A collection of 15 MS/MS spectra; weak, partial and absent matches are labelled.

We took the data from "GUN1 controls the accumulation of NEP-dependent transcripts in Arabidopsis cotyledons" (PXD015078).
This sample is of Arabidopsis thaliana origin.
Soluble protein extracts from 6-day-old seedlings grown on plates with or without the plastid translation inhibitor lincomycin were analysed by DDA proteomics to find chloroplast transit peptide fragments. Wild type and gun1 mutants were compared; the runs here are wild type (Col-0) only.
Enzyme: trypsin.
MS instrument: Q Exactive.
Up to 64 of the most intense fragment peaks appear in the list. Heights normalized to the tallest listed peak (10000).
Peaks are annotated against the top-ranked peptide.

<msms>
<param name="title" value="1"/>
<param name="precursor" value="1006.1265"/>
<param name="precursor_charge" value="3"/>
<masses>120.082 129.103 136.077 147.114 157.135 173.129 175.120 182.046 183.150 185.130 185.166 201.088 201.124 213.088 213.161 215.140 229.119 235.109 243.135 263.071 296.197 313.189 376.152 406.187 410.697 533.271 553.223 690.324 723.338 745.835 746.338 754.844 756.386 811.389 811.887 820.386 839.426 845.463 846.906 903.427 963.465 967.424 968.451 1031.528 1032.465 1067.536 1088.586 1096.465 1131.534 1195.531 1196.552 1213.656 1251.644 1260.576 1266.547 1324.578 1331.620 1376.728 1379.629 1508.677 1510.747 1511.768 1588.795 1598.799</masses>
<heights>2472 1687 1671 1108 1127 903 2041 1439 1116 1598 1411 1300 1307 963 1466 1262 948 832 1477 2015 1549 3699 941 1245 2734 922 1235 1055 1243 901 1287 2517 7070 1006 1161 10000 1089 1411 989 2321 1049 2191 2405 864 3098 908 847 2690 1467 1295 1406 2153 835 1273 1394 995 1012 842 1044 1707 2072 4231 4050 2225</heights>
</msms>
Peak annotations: 1096.465 -> y9, 754.844 -> b13++, 120.082 -> Imm-F, 967.424 -> y8, 175.120 -> y1, 263.071 -> b2, 1508.677 -> b13, 1266.547 -> b11, 1195.531 -> y10, 746.338 -> b13-NH3++, 406.187 -> y3, 811.887 -> b14++ iso1, 690.324 -> b12++, 1379.629 -> b12, 811.389 -> b14++, 1324.578 -> y11, 846.906 -> b15++, 745.835 -> b13-H2O++
Assignment: DM[Oxidation]SQADFGRLELELAEVEMPGLM[Dioxidation]AC[Carbamidomethyl]R - 20%; else DM[Oxidation]SQADFGRLELELAEVEM[Dioxidation]PGLMAC[Carbamidomethyl]R - 20%; else another sequence or form - 60%

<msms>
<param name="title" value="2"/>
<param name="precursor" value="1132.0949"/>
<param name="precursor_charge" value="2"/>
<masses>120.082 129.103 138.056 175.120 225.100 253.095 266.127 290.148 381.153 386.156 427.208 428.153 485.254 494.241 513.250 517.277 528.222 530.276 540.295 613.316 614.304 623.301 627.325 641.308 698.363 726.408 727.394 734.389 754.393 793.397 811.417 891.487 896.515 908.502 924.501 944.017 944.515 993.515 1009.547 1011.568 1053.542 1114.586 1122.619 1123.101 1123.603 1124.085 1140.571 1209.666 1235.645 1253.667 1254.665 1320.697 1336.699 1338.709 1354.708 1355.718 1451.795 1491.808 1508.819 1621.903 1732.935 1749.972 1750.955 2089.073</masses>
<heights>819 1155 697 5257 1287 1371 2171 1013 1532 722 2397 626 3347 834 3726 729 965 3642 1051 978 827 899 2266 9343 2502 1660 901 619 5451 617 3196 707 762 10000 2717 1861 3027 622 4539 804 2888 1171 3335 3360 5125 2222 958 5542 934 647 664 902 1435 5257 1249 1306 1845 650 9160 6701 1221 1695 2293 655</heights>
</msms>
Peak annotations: 908.502 -> y8, 641.308 -> b5, 1508.819 -> y14, 1621.903 -> y15, 1209.666 -> y11, 754.393 -> b6, 175.120 -> y1, 1338.709 -> y12, 1123.603 -> precursor-NH3++ iso1, 1009.547 -> y9, 513.250 -> b4, 1123.101 -> precursor-NH3++, 485.254 -> a4, 811.417 -> b7, 944.515 -> y17++ iso1, 1053.542 -> b9, 924.501 -> b8, 698.363 -> y6, 427.208 -> y3, 627.325 -> y5, 266.127 -> int(HQ), 944.017 -> y17++, 1451.795 -> y13, 1749.972 -> y16, 726.408 -> y13++, 381.153 -> int(DHQ), 1336.699 -> b12-H2O, 253.095 -> int(DH), 1355.718 -> b12 iso1, 225.100 -> int(DH-CO), 1354.708 -> b12, 1732.935 -> y16-NH3, 540.295 -> y4, 290.148 -> y2, 613.316 -> a5, 528.222 -> int(FDHQ), 1140.571 -> b10, 1235.645 -> b11-H2O, 1320.697 -> y12-H2O, 623.301 -> b5-H2O, 494.241 -> int(DHQL), 120.082 -> Imm-F, 1254.665 -> b11 iso1, 1253.667 -> b11
Assignment: LFDHQLGLESLTPIASIHDR with an M+1 precursor - 90%
Chemical formula: C101H160N28O31
Matched intensity: 84%
Order not shown by the fragments: L1-D3, P13-I14

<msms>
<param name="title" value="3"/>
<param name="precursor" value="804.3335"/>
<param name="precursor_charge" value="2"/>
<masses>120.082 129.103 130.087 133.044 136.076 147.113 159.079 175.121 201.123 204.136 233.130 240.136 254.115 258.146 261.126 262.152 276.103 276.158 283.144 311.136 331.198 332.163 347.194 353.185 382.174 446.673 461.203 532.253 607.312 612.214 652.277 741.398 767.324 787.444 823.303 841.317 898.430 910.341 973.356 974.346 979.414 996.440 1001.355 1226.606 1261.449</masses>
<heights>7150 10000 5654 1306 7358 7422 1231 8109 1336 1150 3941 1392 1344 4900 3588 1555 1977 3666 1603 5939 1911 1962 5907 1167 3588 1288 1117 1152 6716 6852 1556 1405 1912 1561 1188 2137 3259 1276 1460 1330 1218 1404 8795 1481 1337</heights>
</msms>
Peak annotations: 129.103 -> y1-H2O, 1001.355 -> b8, 147.113 -> y1, 136.076 -> Imm-Y, 120.082 -> Imm-F, 612.214 -> b5, 607.312 -> y5, 347.194 -> y3, 130.087 -> y1-NH3, 258.146 -> y2-H2O, 233.130 -> int(PY-CO), 276.158 -> y2, 261.126 -> int(PY), 841.317 -> b7, 332.163 -> int(PYA), 767.324 -> y6, 973.356 -> a8, 996.440 -> y8, 1261.449 -> b10, 133.044 -> Imm-C(cam), 979.414 -> y8-NH3, 823.303 -> b7-H2O, 461.203 -> int(PYAE)
Assignment: M[Oxidation]GFYD[Dehydrated]QTC[Carbamidomethyl]PYAEK - 85%; else another sequence or form - 15%
Chemical formula: C71H98N16O23S2
Matched intensity: 68%
Order not shown by the fragments: M1-D5, Q6-T7, P9-Y10

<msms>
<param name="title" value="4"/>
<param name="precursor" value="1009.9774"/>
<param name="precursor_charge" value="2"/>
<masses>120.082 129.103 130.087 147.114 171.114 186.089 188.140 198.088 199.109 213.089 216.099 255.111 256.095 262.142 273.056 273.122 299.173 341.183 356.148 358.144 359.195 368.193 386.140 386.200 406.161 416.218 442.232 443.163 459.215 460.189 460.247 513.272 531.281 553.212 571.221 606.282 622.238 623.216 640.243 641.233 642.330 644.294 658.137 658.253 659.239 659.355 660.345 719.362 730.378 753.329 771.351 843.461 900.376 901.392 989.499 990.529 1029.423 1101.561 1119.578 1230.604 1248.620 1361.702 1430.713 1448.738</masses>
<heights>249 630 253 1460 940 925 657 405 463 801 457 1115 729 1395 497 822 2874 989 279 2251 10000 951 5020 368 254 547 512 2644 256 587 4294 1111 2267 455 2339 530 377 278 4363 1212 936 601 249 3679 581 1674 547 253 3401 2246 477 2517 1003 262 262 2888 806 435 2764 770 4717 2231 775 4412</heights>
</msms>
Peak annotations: 359.195 -> y3, 386.140 -> b3, 1248.620 -> y11, 1448.738 -> y13, 640.243 -> b6-H2O, 460.247 -> y4, 658.253 -> b6, 730.378 -> y7, 990.529 -> y9, 299.173 -> int(IGQ), 1119.578 -> y10, 443.163 -> b4, 843.461 -> y8, 571.221 -> b5, 531.281 -> y5, 358.144 -> a3, 753.329 -> b7-H2O, 1361.702 -> y12, 147.114 -> y1, 262.142 -> y2, 641.233 -> b6-NH3, 255.111 -> int(GQS-H2O), 513.272 -> y5-H2O, 900.376 -> b8, 341.183 -> y3-H2O, 171.114 -> int(IG), 186.089 -> int(GQ), 273.122 -> int(GQS), 1029.423 -> b9, 213.089 -> int(PD), 1430.713 -> y13-H2O, 1230.604 -> y11-H2O, 129.103 -> y1-H2O, 442.232 -> y4-H2O, 273.056 -> b2, 199.109 -> int(TP), 216.099 -> int(QS), 553.212 -> b5-H2O, 1101.561 -> y10-H2O, 198.088 -> int(QS-H2O), 459.215 -> int(SLEE), 406.161 -> int(EEF), 130.087 -> y1-NH3, 120.082 -> Imm-F
Assignment: C[Pyro-carbamidomethyl]EIGQSLEEFLAQATPDK - 75%; else another sequence or form - 25%

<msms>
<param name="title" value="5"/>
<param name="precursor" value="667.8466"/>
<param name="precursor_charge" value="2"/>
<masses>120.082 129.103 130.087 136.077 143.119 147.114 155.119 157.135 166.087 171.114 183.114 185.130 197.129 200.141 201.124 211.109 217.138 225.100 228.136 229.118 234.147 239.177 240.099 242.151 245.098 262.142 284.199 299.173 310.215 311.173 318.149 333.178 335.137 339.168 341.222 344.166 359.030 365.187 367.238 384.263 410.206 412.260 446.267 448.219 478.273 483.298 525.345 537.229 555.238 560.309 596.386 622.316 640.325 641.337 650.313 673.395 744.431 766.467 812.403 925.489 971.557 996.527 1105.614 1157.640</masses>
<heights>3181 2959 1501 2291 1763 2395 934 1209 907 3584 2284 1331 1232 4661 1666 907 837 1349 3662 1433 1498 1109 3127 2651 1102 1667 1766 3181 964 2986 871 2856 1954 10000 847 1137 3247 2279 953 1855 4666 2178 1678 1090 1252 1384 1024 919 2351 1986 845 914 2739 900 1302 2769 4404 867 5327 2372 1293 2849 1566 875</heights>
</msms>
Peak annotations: 339.168 -> b4, 812.403 -> y7, 410.206 -> b5, 240.099 -> b3, 311.173 -> a4, 129.103 -> y1-H2O, 996.527 -> y9, 242.151 -> int(AVA), 147.114 -> y1, 925.489 -> y8, 136.077 -> Imm-Y, 365.187 -> y3, 335.137 -> int(GNY), 284.199 -> int(VAL), 130.087 -> y1-NH3, 234.147 -> y2, 478.273 -> y4, 448.219 -> int(LGNY), 641.337 -> y5, 341.222 -> int(VALG)
Assignment: AN[Ammonia-loss]AVALGNYLMSK - 70%; else another sequence or form - 30%

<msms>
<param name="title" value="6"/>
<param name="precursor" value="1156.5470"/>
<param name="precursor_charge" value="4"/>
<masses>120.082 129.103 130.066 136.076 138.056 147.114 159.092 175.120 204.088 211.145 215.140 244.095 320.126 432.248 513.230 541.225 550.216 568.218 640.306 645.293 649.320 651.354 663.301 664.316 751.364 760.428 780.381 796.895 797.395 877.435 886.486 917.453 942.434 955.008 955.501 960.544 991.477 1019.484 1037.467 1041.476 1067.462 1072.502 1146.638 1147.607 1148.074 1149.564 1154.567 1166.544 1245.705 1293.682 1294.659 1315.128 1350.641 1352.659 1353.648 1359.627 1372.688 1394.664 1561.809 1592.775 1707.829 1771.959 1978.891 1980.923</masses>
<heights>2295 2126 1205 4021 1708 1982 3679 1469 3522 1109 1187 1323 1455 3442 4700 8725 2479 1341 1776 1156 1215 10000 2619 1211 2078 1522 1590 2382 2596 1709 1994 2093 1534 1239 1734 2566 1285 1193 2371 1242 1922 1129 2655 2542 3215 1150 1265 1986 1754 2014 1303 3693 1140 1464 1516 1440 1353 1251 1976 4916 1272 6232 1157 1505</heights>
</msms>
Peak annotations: 651.354 -> y5, 1592.775 -> y13, 136.076 -> Imm-Y, 1315.128 -> y22++, 159.092 -> Imm-W, 663.301 -> b6-H2O, 797.395 -> y13++ iso1, 550.216 -> b5-H2O, 796.895 -> y13++, 120.082 -> Imm-F, 129.103 -> y1-H2O, 917.453 -> y7, 147.114 -> y1, 780.381 -> y6, 1980.923 -> y16, 320.126 -> b3-H2O, 568.218 -> b5, 1294.659 -> y10, 1707.829 -> y14, 649.320 -> int(PSSTLY), 1350.641 -> y23++, 1072.502 -> y17++
Assignment: SSYETITEGNPLWNELSAPSSTLYSWDPNSTYIHEPPYFK with an M+2 precursor - 90%
Chemical formula: C212H298N48O69
Matched intensity: 39%
Order not shown by the fragments: S1-T5, I6-S17, P19-L23, S25-W26, P28-S30, T31-I33, P36-F39

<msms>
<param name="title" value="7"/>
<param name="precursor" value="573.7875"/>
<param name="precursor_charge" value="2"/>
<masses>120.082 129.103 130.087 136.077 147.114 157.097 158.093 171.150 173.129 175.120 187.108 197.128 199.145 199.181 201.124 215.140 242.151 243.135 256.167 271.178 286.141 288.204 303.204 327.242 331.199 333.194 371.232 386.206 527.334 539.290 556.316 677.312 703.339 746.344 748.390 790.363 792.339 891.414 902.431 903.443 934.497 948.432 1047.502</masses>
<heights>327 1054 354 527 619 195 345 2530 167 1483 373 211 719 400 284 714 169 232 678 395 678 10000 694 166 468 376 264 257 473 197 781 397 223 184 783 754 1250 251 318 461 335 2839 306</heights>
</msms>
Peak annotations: 948.432 -> y10, 171.150 -> a2, 792.339 -> y8, 129.103 -> y1-H2O, 199.145 -> b2, 303.204 -> y3, 256.167 -> b3, 147.114 -> y1, 677.312 -> y7, 130.087 -> y1-NH3, 1047.502 -> y11, 891.414 -> y9, 539.290 -> b6-H2O
Assignment: VVGVDSS[Formyl]GDGVK - 55%; else VVGVDS[Formyl]SGDGVK - 30%; else another sequence or form - 15%

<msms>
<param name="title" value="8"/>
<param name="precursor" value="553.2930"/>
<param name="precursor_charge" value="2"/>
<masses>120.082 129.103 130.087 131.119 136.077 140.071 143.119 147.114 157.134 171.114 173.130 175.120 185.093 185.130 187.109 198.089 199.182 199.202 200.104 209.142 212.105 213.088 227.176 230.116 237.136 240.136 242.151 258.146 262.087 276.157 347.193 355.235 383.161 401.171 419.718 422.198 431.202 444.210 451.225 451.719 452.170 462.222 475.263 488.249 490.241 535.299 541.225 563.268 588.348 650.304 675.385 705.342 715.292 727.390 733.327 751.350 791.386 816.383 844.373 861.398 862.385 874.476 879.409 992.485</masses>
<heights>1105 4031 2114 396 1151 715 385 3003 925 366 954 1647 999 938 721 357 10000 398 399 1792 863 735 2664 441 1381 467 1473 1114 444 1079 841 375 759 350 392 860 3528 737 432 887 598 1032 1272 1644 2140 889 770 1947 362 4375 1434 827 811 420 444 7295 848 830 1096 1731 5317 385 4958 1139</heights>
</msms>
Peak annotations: 199.182 -> a2, 751.350 -> y7, 862.385 -> y8-NH3, 879.409 -> y8, 650.304 -> y6, 129.103 -> y1-H2O, 431.202 -> y8-H2O++, 147.114 -> y1, 227.176 -> b2, 130.087 -> y1-NH3, 563.268 -> y5, 861.398 -> y8-H2O, 242.151 -> int(LQ), 992.485 -> y9, 258.146 -> y2-H2O, 276.157 -> y2, 462.222 -> y4, 212.105 -> int(QT-H2O), 347.193 -> y3, 444.210 -> y4-H2O, 230.116 -> int(QT), 355.235 -> b3
Assignment: LLQTSTS[Formyl]AEK - 90%
Chemical formula: C46H80N12O19
Matched intensity: 63%
Order not shown by the fragments: none

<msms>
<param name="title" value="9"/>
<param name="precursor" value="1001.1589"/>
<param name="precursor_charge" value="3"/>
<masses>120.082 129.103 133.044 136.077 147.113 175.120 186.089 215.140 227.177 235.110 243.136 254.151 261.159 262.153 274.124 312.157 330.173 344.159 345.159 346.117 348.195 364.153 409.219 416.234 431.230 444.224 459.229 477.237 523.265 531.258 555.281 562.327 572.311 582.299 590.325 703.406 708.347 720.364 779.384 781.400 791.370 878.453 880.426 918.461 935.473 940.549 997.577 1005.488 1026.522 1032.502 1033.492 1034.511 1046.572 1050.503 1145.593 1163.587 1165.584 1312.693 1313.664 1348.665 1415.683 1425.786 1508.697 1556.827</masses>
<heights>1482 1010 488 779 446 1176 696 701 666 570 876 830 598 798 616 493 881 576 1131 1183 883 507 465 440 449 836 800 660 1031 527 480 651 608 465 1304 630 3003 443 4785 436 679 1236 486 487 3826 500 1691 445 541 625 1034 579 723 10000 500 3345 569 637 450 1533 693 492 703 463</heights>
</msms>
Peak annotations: 1050.503 -> y10, 779.384 -> y7, 935.473 -> y9, 1163.587 -> y11, 708.347 -> y6, 1348.665 -> y13, 120.082 -> Imm-F, 590.325 -> b5, 878.453 -> y8, 346.117 -> int(C[Carbamidomethyl]GQ), 175.120 -> y1, 1033.492 -> y19-H2O++, 523.265 -> y4, 348.195 -> int(SFL), 243.136 -> b2, 459.229 -> b4-H2O, 262.153 -> y2, 1508.697 -> y14, 215.140 -> a2, 186.089 -> int(GQ), 227.177 -> int(LI), 477.237 -> b4, 562.327 -> a5, 703.406 -> b6, 572.311 -> b5-H2O, 261.159 -> int(FL), 344.159 -> int(TNQ), 235.110 -> int(SF), 364.153 -> int(ESF), 312.157 -> b3-H2O, 133.044 -> Imm-C(cam), 582.299 -> y11++, 409.219 -> y3
Assignment: LESFLITNQVSNFC[Carbamidomethyl]GQIN[Deamidated]GVAGQNFSR - 99%
Chemical formula: C130H201N37O43S
Matched intensity: 71%
Order not shown by the fragments: L1-E2, S3-F4, T7-F13, G15-Q16, G22-Q23

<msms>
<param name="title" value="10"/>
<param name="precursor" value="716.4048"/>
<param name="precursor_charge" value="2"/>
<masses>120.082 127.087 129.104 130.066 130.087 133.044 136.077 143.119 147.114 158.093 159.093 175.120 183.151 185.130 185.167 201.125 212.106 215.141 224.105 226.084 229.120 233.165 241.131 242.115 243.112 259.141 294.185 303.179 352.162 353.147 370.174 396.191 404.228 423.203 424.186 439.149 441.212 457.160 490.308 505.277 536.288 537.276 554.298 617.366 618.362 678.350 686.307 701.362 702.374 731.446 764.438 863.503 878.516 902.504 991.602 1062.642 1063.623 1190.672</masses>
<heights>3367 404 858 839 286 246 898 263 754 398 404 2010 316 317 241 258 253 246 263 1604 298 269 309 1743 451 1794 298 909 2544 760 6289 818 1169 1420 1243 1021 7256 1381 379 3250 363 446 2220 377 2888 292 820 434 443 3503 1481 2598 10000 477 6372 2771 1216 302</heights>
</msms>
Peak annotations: 878.516 -> y8, 441.212 -> b4, 991.602 -> y9, 370.174 -> b3, 731.446 -> y7, 120.082 -> Imm-F, 505.277 -> y5, 618.362 -> y6, 1062.642 -> y10, 352.162 -> b3-H2O, 554.298 -> b5, 175.120 -> y1, 242.115 -> b2, 423.203 -> b4-H2O, 424.186 -> b4-NH3, 404.228 -> y4, 303.179 -> y3, 353.147 -> b3-NH3, 243.112 -> int(NQ), 537.276 -> b5-NH3, 701.362 -> b6, 158.093 -> y1-NH3, 536.288 -> b5-H2O, 185.130 -> int(AI), 224.105 -> b2-H2O, 215.141 -> int(LT)
Assignment: [Formyl]-VNQAIFLLTTGAR - 40%; else [Formyl]-VNQAIFLITTGAR - 40%; else another sequence or form - 20%

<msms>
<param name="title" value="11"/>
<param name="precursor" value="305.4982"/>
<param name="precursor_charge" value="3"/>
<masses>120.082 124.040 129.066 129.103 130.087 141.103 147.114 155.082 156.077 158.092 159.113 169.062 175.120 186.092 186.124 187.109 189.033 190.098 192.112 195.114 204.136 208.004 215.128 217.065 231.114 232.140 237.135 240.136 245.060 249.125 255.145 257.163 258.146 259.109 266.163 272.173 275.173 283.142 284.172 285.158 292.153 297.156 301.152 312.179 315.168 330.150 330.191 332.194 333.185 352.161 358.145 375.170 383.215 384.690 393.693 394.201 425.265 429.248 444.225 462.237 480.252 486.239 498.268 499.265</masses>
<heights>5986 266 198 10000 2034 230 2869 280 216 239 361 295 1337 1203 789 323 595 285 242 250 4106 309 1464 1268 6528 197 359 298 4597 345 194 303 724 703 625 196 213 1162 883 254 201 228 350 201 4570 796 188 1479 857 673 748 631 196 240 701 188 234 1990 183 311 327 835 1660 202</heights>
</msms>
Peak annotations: 129.103 -> y1-H2O, 245.060 -> b2, 315.168 -> y3-NH3, 147.114 -> y1, 130.087 -> y1-NH3, 429.248 -> y4, 332.194 -> y3, 215.128 -> y4++, 217.065 -> a2, 283.142 -> b5-H2O++, 486.239 -> b4, 330.150 -> a3, 358.145 -> b3, 258.146 -> y2-NH3, 257.163 -> y2-H2O, 384.690 -> b7++, 275.173 -> y2, 292.153 -> b5++
Assignment: M[Oxidation]D[Dehydrated]LKPGQK - 90%
Chemical formula: C39H67N11O12S
Matched intensity: 50%
Order not shown by the fragments: M1-D2

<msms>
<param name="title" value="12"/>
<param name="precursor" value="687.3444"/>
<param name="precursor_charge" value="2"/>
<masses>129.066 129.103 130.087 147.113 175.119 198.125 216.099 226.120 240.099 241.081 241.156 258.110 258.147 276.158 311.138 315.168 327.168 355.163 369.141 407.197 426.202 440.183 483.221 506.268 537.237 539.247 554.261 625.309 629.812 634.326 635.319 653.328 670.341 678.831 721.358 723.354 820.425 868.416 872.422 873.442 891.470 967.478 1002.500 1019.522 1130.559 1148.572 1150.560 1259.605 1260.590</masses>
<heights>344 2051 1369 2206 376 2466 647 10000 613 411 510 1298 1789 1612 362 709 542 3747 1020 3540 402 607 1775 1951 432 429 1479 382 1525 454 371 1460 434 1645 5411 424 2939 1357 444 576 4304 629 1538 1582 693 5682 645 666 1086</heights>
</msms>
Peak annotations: 226.120 -> b2, 1148.572 -> y10, 721.358 -> y6, 891.470 -> y8, 355.163 -> b3, 407.197 -> y3, 820.425 -> y7, 198.125 -> a2, 147.113 -> y1, 129.103 -> y1-H2O, 506.268 -> y4, 258.147 -> y2-H2O, 483.221 -> b4, 678.831 -> precursor-NH3++, 276.158 -> y2, 1019.522 -> y9, 1002.500 -> y9-NH3, 629.812 -> y11-H2O++, 554.261 -> b5, 653.328 -> b6, 130.087 -> y1-NH3, 868.416 -> b8, 258.110 -> int(QE), 315.168 -> int(VSQ), 1130.559 -> y10-H2O, 1259.605 -> y11-NH3, 216.099 -> int(SQ), 967.478 -> b9, 240.099 -> int(QE-H2O), 873.442 -> y8-H2O, 327.168 -> a3, 634.326 -> y5, 537.237 -> b5-NH3, 635.319 -> b6-H2O
Assignment: PQEQAVSQVMEK - 99%
Chemical formula: C57H96N16O21S
Matched intensity: 90%
Termini: one end was not made by the enzyme
Order not shown by the fragments: P1-Q2

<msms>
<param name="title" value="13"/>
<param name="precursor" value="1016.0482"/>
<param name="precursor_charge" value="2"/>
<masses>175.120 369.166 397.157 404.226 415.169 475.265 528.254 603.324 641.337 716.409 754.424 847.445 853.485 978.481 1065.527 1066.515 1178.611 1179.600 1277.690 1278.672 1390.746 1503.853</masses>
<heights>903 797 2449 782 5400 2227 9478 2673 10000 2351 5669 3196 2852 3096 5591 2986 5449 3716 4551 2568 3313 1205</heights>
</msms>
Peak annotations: 641.337 -> b6, 528.254 -> b5, 754.424 -> b7, 1065.527 -> y9, 1178.611 -> y10, 415.169 -> b4, 1277.690 -> y11, 1390.746 -> y12, 847.445 -> y7, 978.481 -> y8, 853.485 -> b8, 603.324 -> y5, 397.157 -> b4-H2O, 716.409 -> y6, 475.265 -> y4, 1503.853 -> y13, 175.120 -> y1, 404.226 -> y3
Assignment: C[Pyro-carbamidomethyl]ISALLLVLSMMLQAQTR - 70%; else another sequence or form - 30%

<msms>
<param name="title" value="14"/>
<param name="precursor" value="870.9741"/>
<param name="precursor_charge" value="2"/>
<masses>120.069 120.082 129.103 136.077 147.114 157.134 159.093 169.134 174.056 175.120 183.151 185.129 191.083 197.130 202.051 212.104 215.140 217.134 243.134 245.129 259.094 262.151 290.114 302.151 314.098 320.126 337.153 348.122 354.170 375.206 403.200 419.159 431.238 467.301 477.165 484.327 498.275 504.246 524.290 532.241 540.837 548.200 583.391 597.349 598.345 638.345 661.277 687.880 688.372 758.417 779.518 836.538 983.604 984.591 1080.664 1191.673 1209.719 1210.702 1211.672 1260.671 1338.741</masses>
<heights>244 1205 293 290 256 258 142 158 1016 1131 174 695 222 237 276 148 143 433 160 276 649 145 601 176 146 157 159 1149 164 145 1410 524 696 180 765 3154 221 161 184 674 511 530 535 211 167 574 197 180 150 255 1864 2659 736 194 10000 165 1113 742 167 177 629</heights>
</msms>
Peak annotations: 1080.664 -> y10, 484.327 -> y4, 836.538 -> y8, 779.518 -> y7, 403.200 -> b3, 120.082 -> Imm-F, 348.122 -> int(W[Dioxidation]E), 175.120 -> y1, 1209.719 -> y11, 477.165 -> int(W[Dioxidation]EE), 983.604 -> y9, 185.129 -> b2, 532.241 -> b4, 259.094 -> int(EE), 1338.741 -> y12, 290.114 -> int(AW[Dioxidation]), 583.391 -> y5, 548.200 -> int(AW[Dioxidation]EE), 419.159 -> int(AW[Dioxidation]E), 540.837 -> y10++, 217.134 -> int(PF-CO), 245.129 -> int(PF), 157.134 -> a2, 197.130 -> int(PV), 498.275 -> int(PFGPV), 661.277 -> b5, 467.301 -> y4-NH3, 302.151 -> int(PFG), 1191.673 -> y11-H2O, 504.246 -> a4, 169.134 -> int(PV-CO), 320.126 -> int(W[Dioxidation]E-CO), 375.206 -> a3, 159.093 -> Imm-W
Assignment: IAW[Dioxidation]EEPFGPVVPVLR - 90%
Chemical formula: C83H125N19O22
Matched intensity: 82%
Order not shown by the fragments: I1-A2, P9-V10, P12-L14

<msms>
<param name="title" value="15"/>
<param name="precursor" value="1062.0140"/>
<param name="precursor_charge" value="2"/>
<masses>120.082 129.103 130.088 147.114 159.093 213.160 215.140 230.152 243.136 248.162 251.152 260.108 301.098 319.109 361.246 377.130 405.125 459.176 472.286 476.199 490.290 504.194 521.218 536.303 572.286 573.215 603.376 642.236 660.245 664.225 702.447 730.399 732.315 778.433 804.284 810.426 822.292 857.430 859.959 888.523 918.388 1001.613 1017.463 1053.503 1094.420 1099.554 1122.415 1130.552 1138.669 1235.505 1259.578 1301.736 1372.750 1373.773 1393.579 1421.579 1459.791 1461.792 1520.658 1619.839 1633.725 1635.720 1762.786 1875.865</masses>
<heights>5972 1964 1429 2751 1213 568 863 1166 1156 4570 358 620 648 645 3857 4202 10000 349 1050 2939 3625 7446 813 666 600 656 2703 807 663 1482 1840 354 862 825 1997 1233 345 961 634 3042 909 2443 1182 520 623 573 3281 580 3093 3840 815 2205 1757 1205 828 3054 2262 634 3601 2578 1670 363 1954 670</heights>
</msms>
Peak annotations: 405.125 -> b3, 504.194 -> b4, 120.082 -> Imm-F, 248.162 -> y2, 377.130 -> a3, 361.246 -> y3, 1235.505 -> b10, 490.290 -> y4, 1520.658 -> b12, 1122.415 -> b9, 1138.669 -> y9, 1421.579 -> b11, 888.523 -> y7, 476.199 -> a4, 147.114 -> y1, 603.376 -> y5, 1619.839 -> y13, 1001.613 -> y8, 1459.791 -> y12, 1301.736 -> y10, 804.284 -> b7-H2O, 129.103 -> y1-H2O, 1762.786 -> b14, 702.447 -> y6, 1372.750 -> y11, 1633.725 -> b13, 664.225 -> b5, 130.088 -> y1-NH3, 810.426 -> y13++, 159.093 -> Imm-W, 230.152 -> y2-H2O, 243.136 -> int(IE), 472.286 -> y4-H2O, 215.140 -> int(LT), 1875.865 -> b15, 536.303 -> int(HLWV), 301.098 -> int(C[Carbamidomethyl]SA-H2O), 319.109 -> int(C[Carbamidomethyl]SA), 859.959 -> y14++, 1094.420 -> a9, 260.108 -> int(VC[Carbamidomethyl]), 213.160 -> int(VI), 1053.503 -> precursor-NH3++, 251.152 -> int(HL), 730.399 -> y12++, 822.292 -> b7
Assignment: C[Carbamidomethyl]N[Ammonia-loss]FVC[Carbamidomethyl]SAYHLWVIELTK - 75%; else another sequence or form - 25%